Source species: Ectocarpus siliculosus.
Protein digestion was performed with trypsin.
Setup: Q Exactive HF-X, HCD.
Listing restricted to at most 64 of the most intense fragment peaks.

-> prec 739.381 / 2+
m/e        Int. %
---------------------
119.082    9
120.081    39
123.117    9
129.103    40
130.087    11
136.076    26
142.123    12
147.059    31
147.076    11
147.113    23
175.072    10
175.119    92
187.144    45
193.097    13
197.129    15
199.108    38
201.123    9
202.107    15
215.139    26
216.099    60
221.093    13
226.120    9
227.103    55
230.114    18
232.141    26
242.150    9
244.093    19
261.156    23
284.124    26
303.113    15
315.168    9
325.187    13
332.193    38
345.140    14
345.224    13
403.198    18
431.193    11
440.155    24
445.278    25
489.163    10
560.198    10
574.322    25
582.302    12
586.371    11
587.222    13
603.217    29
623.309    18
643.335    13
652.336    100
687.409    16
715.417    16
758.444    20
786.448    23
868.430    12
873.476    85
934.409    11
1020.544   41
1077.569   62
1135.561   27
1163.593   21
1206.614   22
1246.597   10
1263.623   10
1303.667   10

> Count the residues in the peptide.
Peptide length = 13 residues.

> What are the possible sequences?
LTQDFDALEIANK
Match confidence: almost certain

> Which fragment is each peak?
* 147.113 = y_1
* 261.156 = y_2
* 332.193 = y_3
* 445.278 = y_4
* 574.322 = y_5
* 687.409 = y_6
* 758.444 = y_7
* 873.476 = y_8
* 1020.544 = y_9
* 1135.561 = y_10
* 1263.623 = y_11
* 215.139 = b_2
* 129.103 = y_1-H2O
* 130.087 = y_1-NH3
* 315.168 = y_3-NH3
* 1246.597 = y_11-NH3
* 623.309 = y_11-H2O²⁺
* 197.129 = b_2-H2O
* 325.187 = b_3-H2O
* 187.144 = a_2
* 345.140 = internal TQD
* 120.081 = immonium F

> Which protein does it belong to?
Large ribosomal subunit protein uL23 N-terminal domain-containing protein (Esi_0184_0026, D7FP15), residues 128 to 140.

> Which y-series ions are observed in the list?
y1, y2, y3, y4, y5, y6, y7, y8, y9, y10 and y11.